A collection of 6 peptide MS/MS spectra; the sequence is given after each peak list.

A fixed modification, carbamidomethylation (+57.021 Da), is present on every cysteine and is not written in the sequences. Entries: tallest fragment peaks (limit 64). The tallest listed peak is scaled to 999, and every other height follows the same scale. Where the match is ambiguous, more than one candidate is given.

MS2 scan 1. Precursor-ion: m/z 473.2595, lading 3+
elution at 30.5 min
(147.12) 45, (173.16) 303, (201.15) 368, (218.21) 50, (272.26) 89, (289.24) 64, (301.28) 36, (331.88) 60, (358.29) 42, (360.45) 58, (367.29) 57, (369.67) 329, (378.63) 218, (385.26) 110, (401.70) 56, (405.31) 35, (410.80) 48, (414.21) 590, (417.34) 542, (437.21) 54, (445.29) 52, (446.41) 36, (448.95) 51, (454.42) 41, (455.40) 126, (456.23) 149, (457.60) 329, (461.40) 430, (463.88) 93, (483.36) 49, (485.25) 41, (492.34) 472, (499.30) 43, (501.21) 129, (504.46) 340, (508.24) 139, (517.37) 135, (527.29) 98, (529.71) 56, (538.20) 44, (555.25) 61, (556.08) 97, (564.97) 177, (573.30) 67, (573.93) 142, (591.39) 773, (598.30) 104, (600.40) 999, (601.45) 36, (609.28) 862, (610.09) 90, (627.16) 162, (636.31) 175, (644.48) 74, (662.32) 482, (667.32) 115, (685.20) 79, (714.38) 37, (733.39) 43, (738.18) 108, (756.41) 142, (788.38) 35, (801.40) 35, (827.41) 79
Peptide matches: {"SLALAAASAASSGAAAK": "99%"}
Ions assigned:
(147.12) 45 y1, (173.16) 303 a2, (201.15) 368 b2, (218.21) 50 y2, (272.26) 89 b3, (289.24) 64 y3, (301.28) 36 unassigned, (331.88) 60 y8 2+, (358.29) 42 unassigned, (360.45) 58 unassigned, (367.29) 57 unassigned, (369.67) 329 b9-H2O 2+, (378.63) 218 b9 2+, (385.26) 110 b4, (401.70) 56 unassigned, (405.31) 35 unassigned, (410.80) 48 y10 2+, (414.21) 590 b10 2+, (417.34) 542 y5, (437.21) 54 unassigned, (445.29) 52 unassigned, (446.41) 36 unassigned, (448.95) 51 unassigned, (454.42) 41 unassigned, (455.40) 126 unassigned, (456.23) 149 b5, (457.60) 329 b11 2+, (461.40) 430 unassigned, (463.88) 93 unassigned, (483.36) 49 unassigned, (485.25) 41 unassigned, (492.34) 472 b12-H2O 2+, (499.30) 43 unassigned, (501.21) 129 b12 2+, (504.46) 340 y6, (508.24) 139 y13-H2O 2+, (517.37) 135 y13 2+, (527.29) 98 b6, (529.71) 56 unassigned, (538.20) 44 unassigned, (555.25) 61 unassigned, (556.08) 97 unassigned, (564.97) 177 unassigned, (573.30) 67 y7-H2O, (573.93) 142 y14 2+, (591.39) 773 y7, (598.30) 104 b7, (600.40) 999 unassigned, (601.45) 36 unassigned, (609.28) 862 y15 2+, (610.09) 90 unassigned, (627.16) 162 unassigned, (636.31) 175 b16 2+, (644.48) 74 unassigned, (662.32) 482 y8, (667.32) 115 b8-H2O, (685.20) 79 unassigned, (714.38) 37 unassigned, (733.39) 43 y9, (738.18) 108 unassigned, (756.41) 142 b9, (788.38) 35 unassigned, (801.40) 35 unassigned, (827.41) 79 b10

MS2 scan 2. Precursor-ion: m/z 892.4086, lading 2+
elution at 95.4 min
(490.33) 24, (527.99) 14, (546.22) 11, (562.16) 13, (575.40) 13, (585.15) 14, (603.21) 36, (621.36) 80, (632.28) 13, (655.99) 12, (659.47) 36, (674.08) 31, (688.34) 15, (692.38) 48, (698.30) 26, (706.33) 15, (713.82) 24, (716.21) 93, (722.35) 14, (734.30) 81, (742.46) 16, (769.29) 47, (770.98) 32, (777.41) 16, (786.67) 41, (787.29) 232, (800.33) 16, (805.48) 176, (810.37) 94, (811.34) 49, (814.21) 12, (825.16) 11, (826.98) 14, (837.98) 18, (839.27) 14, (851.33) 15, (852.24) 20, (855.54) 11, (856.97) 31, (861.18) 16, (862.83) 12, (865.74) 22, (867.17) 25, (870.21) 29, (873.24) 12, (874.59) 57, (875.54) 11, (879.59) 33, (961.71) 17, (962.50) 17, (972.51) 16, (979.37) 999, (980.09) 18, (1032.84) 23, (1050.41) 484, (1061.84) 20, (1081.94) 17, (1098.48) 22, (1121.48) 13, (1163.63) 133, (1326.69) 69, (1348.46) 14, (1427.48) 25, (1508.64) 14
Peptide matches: {"GSVITYIAPCNGDCTR": "99%"}
Ions assigned:
(490.33) 24 y8 2+, (527.99) 14 unassigned, (546.22) 11 unassigned, (562.16) 13 unassigned, (575.40) 13 unassigned, (585.15) 14 unassigned, (603.21) 36 b6-H2O, (621.36) 80 b6, (632.28) 13 unassigned, (655.99) 12 unassigned, (659.47) 36 unassigned, (674.08) 31 unassigned, (688.34) 15 unassigned, (692.38) 48 unassigned, (698.30) 26 unassigned, (706.33) 15 unassigned, (713.82) 24 unassigned, (716.21) 93 b7-H2O, (722.35) 14 unassigned, (734.30) 81 b7, (742.46) 16 unassigned, (769.29) 47 unassigned, (770.98) 32 y13 2+, (777.41) 16 unassigned, (786.67) 41 unassigned, (787.29) 232 b8-H2O, (800.33) 16 unassigned, (805.48) 176 b8, (810.37) 94 unassigned, (811.34) 49 unassigned, (814.21) 12 unassigned, (825.16) 11 unassigned, (826.98) 14 unassigned, (837.98) 18 unassigned, (839.27) 14 unassigned, (851.33) 15 unassigned, (852.24) 20 unassigned, (855.54) 11 unassigned, (856.97) 31 unassigned, (861.18) 16 unassigned, (862.83) 12 unassigned, (865.74) 22 unassigned, (867.17) 25 unassigned, (870.21) 29 unassigned, (873.24) 12 unassigned, (874.59) 57 a9, (875.54) 11 unassigned, (879.59) 33 unassigned, (961.71) 17 unassigned, (962.50) 17 unassigned, (972.51) 16 unassigned, (979.37) 999 y8, (980.09) 18 unassigned, (1032.84) 23 unassigned, (1050.41) 484 y9, (1061.84) 20 unassigned, (1081.94) 17 unassigned, (1098.48) 22 unassigned, (1121.48) 13 unassigned, (1163.63) 133 y10, (1326.69) 69 y11, (1348.46) 14 unassigned, (1427.48) 25 y12, (1508.64) 14 unassigned

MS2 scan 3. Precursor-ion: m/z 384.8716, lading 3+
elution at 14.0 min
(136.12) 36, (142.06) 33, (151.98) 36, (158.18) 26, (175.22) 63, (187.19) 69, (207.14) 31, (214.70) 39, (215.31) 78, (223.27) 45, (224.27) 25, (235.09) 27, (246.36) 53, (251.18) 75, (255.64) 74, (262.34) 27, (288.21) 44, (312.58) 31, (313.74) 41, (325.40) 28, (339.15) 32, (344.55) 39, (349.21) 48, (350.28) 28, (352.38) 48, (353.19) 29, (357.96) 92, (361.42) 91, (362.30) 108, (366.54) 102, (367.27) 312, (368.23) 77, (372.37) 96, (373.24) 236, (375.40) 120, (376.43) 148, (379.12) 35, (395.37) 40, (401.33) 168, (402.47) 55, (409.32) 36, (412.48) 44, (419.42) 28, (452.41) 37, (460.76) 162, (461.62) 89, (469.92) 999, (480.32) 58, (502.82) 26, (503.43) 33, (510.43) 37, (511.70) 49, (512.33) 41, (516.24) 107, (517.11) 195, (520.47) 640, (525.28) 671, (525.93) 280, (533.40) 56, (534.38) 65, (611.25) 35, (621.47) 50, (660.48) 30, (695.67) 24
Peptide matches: {"LTDKGQTYAR": "99%"}
Ions assigned:
(136.12) 36 Y immonium, (142.06) 33 unassigned, (151.98) 36 unassigned, (158.18) 26 unassigned, (175.22) 63 y1, (187.19) 69 a2, (207.14) 31 unassigned, (214.70) 39 unassigned, (215.31) 78 unassigned, (223.27) 45 unassigned, (224.27) 25 unassigned, (235.09) 27 unassigned, (246.36) 53 unassigned, (251.18) 75 unassigned, (255.64) 74 unassigned, (262.34) 27 unassigned, (288.21) 44 unassigned, (312.58) 31 unassigned, (313.74) 41 unassigned, (325.40) 28 unassigned, (339.15) 32 unassigned, (344.55) 39 unassigned, (349.21) 48 unassigned, (350.28) 28 unassigned, (352.38) 48 unassigned, (353.19) 29 unassigned, (357.96) 92 unassigned, (361.42) 91 unassigned, (362.30) 108 unassigned, (366.54) 102 unassigned, (367.27) 312 unassigned, (368.23) 77 unassigned, (372.37) 96 unassigned, (373.24) 236 unassigned, (375.40) 120 unassigned, (376.43) 148 unassigned, (379.12) 35 unassigned, (395.37) 40 unassigned, (401.33) 168 unassigned, (402.47) 55 unassigned, (409.32) 36 y3, (412.48) 44 unassigned, (419.42) 28 unassigned, (452.41) 37 unassigned, (460.76) 162 y8-H2O 2+, (461.62) 89 unassigned, (469.92) 999 y8 2+, (480.32) 58 unassigned, (502.82) 26 unassigned, (503.43) 33 unassigned, (510.43) 37 unassigned, (511.70) 49 unassigned, (512.33) 41 unassigned, (516.24) 107 unassigned, (517.11) 195 unassigned, (520.47) 640 y9 2+, (525.28) 671 unassigned, (525.93) 280 unassigned, (533.40) 56 unassigned, (534.38) 65 unassigned, (611.25) 35 unassigned, (621.47) 50 unassigned, (660.48) 30 unassigned, (695.67) 24 unassigned

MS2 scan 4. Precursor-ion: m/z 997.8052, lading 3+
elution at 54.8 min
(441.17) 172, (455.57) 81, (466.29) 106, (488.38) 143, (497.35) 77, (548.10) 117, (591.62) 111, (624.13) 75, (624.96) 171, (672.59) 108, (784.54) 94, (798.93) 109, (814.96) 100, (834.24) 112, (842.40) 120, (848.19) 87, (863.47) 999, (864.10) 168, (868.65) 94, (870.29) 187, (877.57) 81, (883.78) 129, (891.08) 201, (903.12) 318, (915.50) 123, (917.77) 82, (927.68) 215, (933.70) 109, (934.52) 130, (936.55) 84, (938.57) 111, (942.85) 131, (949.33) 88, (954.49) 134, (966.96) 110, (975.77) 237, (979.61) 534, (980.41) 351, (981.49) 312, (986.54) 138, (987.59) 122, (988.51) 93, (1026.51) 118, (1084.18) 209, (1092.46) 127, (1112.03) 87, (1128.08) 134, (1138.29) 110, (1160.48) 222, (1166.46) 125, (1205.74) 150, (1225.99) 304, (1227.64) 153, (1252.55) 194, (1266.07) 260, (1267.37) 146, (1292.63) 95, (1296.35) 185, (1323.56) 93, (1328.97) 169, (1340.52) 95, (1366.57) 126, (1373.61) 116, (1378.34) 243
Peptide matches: {"VSDVMNYEAEQPGANDDASGVAVALELAR": "90%"}
Ions assigned:
(441.17) 172 unassigned, (455.57) 81 unassigned, (466.29) 106 unassigned, (488.38) 143 y4, (497.35) 77 unassigned, (548.10) 117 unassigned, (591.62) 111 unassigned, (624.13) 75 unassigned, (624.96) 171 unassigned, (672.59) 108 y6, (784.54) 94 unassigned, (798.93) 109 unassigned, (814.96) 100 y17 2+, (834.24) 112 unassigned, (842.40) 120 y8, (848.19) 87 unassigned, (863.47) 999 y18 2+, (864.10) 168 unassigned, (868.65) 94 unassigned, (870.29) 187 unassigned, (877.57) 81 unassigned, (883.78) 129 unassigned, (891.08) 201 unassigned, (903.12) 318 unassigned, (915.50) 123 unassigned, (917.77) 82 unassigned, (927.68) 215 y19 2+, (933.70) 109 unassigned, (934.52) 130 unassigned, (936.55) 84 unassigned, (938.57) 111 b8, (942.85) 131 unassigned, (949.33) 88 unassigned, (954.49) 134 unassigned, (966.96) 110 unassigned, (975.77) 237 unassigned, (979.61) 534 unassigned, (980.41) 351 unassigned, (981.49) 312 unassigned, (986.54) 138 unassigned, (987.59) 122 unassigned, (988.51) 93 unassigned, (1026.51) 118 unassigned, (1084.18) 209 unassigned, (1092.46) 127 unassigned, (1112.03) 87 unassigned, (1128.08) 134 unassigned, (1138.29) 110 b10, (1160.48) 222 b23 2+, (1166.46) 125 unassigned, (1205.74) 150 unassigned, (1225.99) 304 unassigned, (1227.64) 153 unassigned, (1252.55) 194 b25 2+, (1266.07) 260 unassigned, (1267.37) 146 unassigned, (1292.63) 95 unassigned, (1296.35) 185 y25 2+, (1323.56) 93 unassigned, (1328.97) 169 unassigned, (1340.52) 95 unassigned, (1366.57) 126 unassigned, (1373.61) 116 b27 2+, (1378.34) 243 unassigned

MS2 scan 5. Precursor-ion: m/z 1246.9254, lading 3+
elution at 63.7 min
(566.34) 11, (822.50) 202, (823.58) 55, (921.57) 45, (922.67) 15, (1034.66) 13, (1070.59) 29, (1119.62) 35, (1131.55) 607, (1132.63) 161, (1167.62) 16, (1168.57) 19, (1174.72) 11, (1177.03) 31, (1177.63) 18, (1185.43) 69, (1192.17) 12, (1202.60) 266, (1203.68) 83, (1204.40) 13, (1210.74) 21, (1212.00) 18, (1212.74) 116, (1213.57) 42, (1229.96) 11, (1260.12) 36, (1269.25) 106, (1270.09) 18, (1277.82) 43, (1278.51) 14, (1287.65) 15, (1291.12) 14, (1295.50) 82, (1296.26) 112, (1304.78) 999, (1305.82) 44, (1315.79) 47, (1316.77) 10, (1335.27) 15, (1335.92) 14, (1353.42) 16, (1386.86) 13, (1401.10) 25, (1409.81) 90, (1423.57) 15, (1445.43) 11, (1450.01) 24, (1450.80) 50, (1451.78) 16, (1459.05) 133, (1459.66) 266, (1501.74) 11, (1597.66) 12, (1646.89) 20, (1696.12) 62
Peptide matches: {"ELHADAAQYADPEWNSEFYDAIAPLVPNYVTTK": "90%"}
Ions assigned:
(566.34) 11 unassigned, (822.50) 202 y7, (823.58) 55 y7 iso1, (921.57) 45 y8, (922.67) 15 y8 iso1, (1034.66) 13 unassigned, (1070.59) 29 b10, (1119.62) 35 b19 2+, (1131.55) 607 y10, (1132.63) 161 y10 iso1, (1167.62) 16 unassigned, (1168.57) 19 unassigned, (1174.72) 11 unassigned, (1177.03) 31 b20 2+, (1177.63) 18 unassigned, (1185.43) 69 b11, (1192.17) 12 unassigned, (1202.60) 266 y11, (1203.68) 83 y11 iso1, (1204.40) 13 unassigned, (1210.74) 21 unassigned, (1212.00) 18 unassigned, (1212.74) 116 b21 2+, (1213.57) 42 unassigned, (1229.96) 11 unassigned, (1260.12) 36 b22-H2O 2+, (1269.25) 106 b22 2+, (1270.09) 18 unassigned, (1277.82) 43 y22 2+, (1278.51) 14 unassigned, (1287.65) 15 unassigned, (1291.12) 14 unassigned, (1295.50) 82 b23-H2O 2+, (1296.26) 112 unassigned, (1304.78) 999 b23 2+, (1305.82) 44 unassigned, (1315.79) 47 y12, (1316.77) 10 y12 iso1, (1335.27) 15 unassigned, (1335.92) 14 unassigned, (1353.42) 16 unassigned, (1386.86) 13 unassigned, (1401.10) 25 unassigned, (1409.81) 90 b25 2+, (1423.57) 15 unassigned, (1445.43) 11 unassigned, (1450.01) 24 b26-H2O 2+, (1450.80) 50 unassigned, (1451.78) 16 unassigned, (1459.05) 133 unassigned, (1459.66) 266 b26 2+, (1501.74) 11 unassigned, (1597.66) 12 unassigned, (1646.89) 20 unassigned, (1696.12) 62 b30 2+

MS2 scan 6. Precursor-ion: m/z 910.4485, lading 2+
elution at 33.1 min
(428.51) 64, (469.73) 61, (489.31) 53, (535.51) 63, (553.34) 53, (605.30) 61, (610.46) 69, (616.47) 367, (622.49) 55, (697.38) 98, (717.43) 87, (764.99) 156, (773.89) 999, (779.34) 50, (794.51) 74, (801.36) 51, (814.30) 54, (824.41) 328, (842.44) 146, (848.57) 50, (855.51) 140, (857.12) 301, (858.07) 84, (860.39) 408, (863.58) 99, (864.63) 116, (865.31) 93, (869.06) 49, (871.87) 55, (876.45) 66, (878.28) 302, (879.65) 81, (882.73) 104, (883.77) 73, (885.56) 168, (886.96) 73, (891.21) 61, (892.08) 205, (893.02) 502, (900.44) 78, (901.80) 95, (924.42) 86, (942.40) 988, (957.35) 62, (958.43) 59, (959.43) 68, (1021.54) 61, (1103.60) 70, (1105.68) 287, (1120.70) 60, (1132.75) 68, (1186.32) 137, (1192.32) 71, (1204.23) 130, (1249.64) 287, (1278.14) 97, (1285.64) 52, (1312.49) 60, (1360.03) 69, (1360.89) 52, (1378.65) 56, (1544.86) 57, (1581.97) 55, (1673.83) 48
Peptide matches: {"TATPAEGSYPQTPMQLK": "99%"}
Ions assigned:
(428.51) 64 unassigned, (469.73) 61 unassigned, (489.31) 53 unassigned, (535.51) 63 unassigned, (553.34) 53 unassigned, (605.30) 61 unassigned, (610.46) 69 b7-H2O, (616.47) 367 y5, (622.49) 55 unassigned, (697.38) 98 b8-H2O, (717.43) 87 y6, (764.99) 156 y14-H2O 2+, (773.89) 999 y14 2+, (779.34) 50 unassigned, (794.51) 74 unassigned, (801.36) 51 unassigned, (814.30) 54 unassigned, (824.41) 328 y15 2+, (842.44) 146 unassigned, (848.57) 50 unassigned, (855.51) 140 unassigned, (857.12) 301 unassigned, (858.07) 84 unassigned, (860.39) 408 b9-H2O or y16 2+, (863.58) 99 unassigned, (864.63) 116 unassigned, (865.31) 93 unassigned, (869.06) 49 unassigned, (871.87) 55 unassigned, (876.45) 66 unassigned, (878.28) 302 b9, (879.65) 81 unassigned, (882.73) 104 unassigned, (883.77) 73 unassigned, (885.56) 168 unassigned, (886.96) 73 unassigned, (891.21) 61 unassigned, (892.08) 205 unassigned, (893.02) 502 unassigned, (900.44) 78 unassigned, (901.80) 95 precursor-H2O 2+, (924.42) 86 y8-H2O, (942.40) 988 y8, (957.35) 62 b10-H2O, (958.43) 59 unassigned, (959.43) 68 unassigned, (1021.54) 61 unassigned, (1103.60) 70 b11, (1105.68) 287 y9, (1120.70) 60 unassigned, (1132.75) 68 unassigned, (1186.32) 137 unassigned, (1192.32) 71 unassigned, (1204.23) 130 unassigned, (1249.64) 287 y11, (1278.14) 97 unassigned, (1285.64) 52 unassigned, (1312.49) 60 unassigned, (1360.03) 69 unassigned, (1360.89) 52 unassigned, (1378.65) 56 y12, (1544.86) 57 unassigned, (1581.97) 55 unassigned, (1673.83) 48 b16

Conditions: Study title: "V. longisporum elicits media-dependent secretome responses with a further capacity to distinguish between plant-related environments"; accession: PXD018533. organism=Verticillium longisporum. Sample details: strain: Vl43; material: culture supernatant (exoproteome); medium: simulated xylem medium; time: 4 days in test medium after 4 days pre-culture. Digestion of the proteins employed trypsin. Run on LTQ Orbitrap Velos, fragmented with CID. Fragment masses are of low resolution, good to about 0.5 m/z.